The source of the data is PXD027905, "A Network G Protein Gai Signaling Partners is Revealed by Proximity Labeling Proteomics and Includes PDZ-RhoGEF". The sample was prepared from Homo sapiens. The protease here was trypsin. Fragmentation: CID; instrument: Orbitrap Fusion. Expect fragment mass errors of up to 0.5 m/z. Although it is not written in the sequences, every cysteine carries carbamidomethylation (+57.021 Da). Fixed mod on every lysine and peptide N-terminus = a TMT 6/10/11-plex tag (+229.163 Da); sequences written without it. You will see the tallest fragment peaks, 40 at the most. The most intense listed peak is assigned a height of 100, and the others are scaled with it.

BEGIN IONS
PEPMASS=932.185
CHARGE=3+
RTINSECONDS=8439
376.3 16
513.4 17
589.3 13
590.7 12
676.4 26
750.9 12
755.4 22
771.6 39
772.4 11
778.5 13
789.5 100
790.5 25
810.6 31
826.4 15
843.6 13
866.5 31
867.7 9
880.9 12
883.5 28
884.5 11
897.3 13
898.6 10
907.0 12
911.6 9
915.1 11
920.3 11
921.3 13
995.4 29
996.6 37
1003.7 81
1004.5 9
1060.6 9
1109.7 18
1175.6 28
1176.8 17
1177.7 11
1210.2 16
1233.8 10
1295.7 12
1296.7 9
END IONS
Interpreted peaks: 376.3 y1 +K, 513.4 y2 +H, 755.4 y4 +NQ, 883.5 y5 +Q, 996.6 y6 +I, 1109.7 y7 +L, 1295.7 y9 +DA, 810.6 y12²⁺ +PNL, 1003.7 y15²⁺ +PCE, 1233.8 y19²⁺, 589.3 b3 +VIF, 676.4 b4 +S, 789.5 b5 +I, 1175.6 b8 +PCE, 750.9 b11²⁺ +PNL, 843.6 b13²⁺ +DA, 1210.2 b19²⁺, 771.6 b5-H2O, 772.4 b5-H2O M+1, 790.5 b5 M+1, 884.5 y5 M+1, 1176.8 b8 M+1, 1296.7 y9 M+1
Best candidate: VIFSIPCEPNLDALIQNQHK (secure, 99%)
Mods: only the fixed ones
Chemical formula: C120[13C]8H206N30[15N]2O35S
Calculated monoisotopic mass: 2793.5253 Da
Backbone bonds with an ion: 12 of 19
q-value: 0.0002
Source protein: 5'-3' exoribonuclease 1 (XRN1, Q8IZH2)
Position in protein: 887-906
Precursor neutral mass: 2793.533 Da
Residues the ladder does not order: I2-F3, P6-E8, P9-L11, D12-A13, N17-Q18